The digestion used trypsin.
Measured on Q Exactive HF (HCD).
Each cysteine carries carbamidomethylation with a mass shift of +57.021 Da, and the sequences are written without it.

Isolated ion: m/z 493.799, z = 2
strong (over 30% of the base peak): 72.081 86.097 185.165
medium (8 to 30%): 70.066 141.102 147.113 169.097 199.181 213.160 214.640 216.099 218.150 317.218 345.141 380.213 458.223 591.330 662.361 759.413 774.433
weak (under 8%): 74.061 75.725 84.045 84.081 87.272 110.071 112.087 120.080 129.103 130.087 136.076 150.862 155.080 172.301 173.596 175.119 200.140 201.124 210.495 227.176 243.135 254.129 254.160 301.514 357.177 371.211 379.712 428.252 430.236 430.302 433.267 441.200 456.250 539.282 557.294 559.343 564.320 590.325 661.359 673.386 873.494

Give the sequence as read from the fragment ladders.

The neutral mass is 985.583 Da for the 2+ precursor at m/z 493.799.

Starting from water plus a proton (19.018), the y series reads from the C-terminus:
y1 147.113: +128.095 = K
y2 218.150: +71.037 = A
y3 317.218: +99.068 = V
y4 430.302: +113.084 = L/I
y5 559.343: +129.041 = E
y6 673.386: +114.043 = N
y7 774.433: +101.047 = T
y8 873.494: +99.061 = V
Subtract the last y ion from the whole peptide (MH+): 113.10 = L/I

From a start of one proton (1.007), the b ions read from the N-terminal end:
b2 213.160: +212.153 = a mass that would fit L/I + V
b4 428.252: +215.092 = a mass that would fit N + T, or Q + S
b5 557.294: +129.042 = E

Result: LVTNELVAK, 985.581 Da (calculated). Telling L from I takes more than these masses.

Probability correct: 0.99
Fragment annotation: Imm-V (72.081) | Imm-T (74.061) | Imm-E-H2O (84.045) | Imm-K-NH3 (84.081) | Imm-L/I (86.097) | y(1)-H2O (129.103) | y(1)-NH3 (130.087) | y(1) (147.113) | a(2) (185.165) | y(2)-H2O (200.140) | y(2)-NH3 (201.124) | b(2) (213.160) | int(TN) (216.099) | y(2) (218.150) | int(EL) (243.135) | y(3) (317.218) | int(TNE) (345.141) | int(NEL) (357.177) | b(4) (428.252) | y(4) (430.302) | int(TNEL) (458.223) | b(5)-H2O (539.282) | b(5) (557.294) | y(5) (559.343) | y(6) (673.386) | y(7) (774.433) | y(8) (873.494)